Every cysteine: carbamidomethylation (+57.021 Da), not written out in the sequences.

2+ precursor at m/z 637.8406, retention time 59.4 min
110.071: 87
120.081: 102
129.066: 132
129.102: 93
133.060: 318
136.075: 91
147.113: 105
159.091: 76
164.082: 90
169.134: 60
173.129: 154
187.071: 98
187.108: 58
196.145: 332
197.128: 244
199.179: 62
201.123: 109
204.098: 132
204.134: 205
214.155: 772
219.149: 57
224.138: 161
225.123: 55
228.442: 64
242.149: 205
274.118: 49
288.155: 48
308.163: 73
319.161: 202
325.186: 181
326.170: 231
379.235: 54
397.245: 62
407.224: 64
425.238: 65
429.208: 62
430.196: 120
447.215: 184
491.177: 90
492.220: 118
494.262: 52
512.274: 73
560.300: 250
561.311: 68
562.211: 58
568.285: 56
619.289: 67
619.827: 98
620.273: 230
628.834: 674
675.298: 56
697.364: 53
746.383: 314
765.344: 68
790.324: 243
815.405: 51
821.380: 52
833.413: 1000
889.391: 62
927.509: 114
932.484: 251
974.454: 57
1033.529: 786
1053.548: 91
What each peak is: y1 +K (147.113), y2 +G (204.134), y3 +D (319.161), y4 +Q (447.215), y5 +L (560.300), y6 +W (746.383), y7 +S (833.413), y8 +V (932.484), y9 +T (1033.529), b2 +QI (242.149), y1-18 (129.102), y2-17 (187.108), y4-18 (429.208), y4-17 (430.196), y7-18 (815.405), b2-18 (224.138), b2-17 (225.123), b3-18 (325.186), b3-17 (326.170), b4-17 (425.238), b5-17 (512.274), b6-18 (697.364), a2 (214.155), p-18^2 (628.834), int(TV-28) (173.129), int(TV) (201.123), int(SW) (274.118), int(TVS) (288.155), W immonium (159.091)
Proposed peptide: QITVSWLQDGK (confidence 99%)
PTMs: none | Bonds covered: 9 of 10 | Neutral mass: 1273.667 Da | Order not fixed by the main ion series: Q1-I2

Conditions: The biological material was derived from Rattus norvegicus. Recorded for this sample: material: decellularized polycaprolactone fiber reinforced biotube. The protein sample was treated with trypsin for digestion. Spectra were acquired by HCD fragmentation; the instrument was Orbitrap Fusion.